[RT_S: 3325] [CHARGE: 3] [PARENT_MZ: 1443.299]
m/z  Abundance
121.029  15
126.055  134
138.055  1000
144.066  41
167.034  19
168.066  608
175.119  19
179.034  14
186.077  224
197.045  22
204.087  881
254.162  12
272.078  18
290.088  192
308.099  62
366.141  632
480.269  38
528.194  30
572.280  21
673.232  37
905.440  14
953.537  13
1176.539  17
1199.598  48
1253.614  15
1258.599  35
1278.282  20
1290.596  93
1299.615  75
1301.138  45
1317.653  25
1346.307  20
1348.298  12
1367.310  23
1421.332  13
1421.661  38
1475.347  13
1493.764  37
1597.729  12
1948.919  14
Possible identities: unassigned

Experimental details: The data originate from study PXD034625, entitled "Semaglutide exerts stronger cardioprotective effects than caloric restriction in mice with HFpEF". The sample originates from Mus musculus. Conditions of this sample: material: blood plasma. Proteins were digested with trypsin. The spectra were recorded with HCD fragmentation.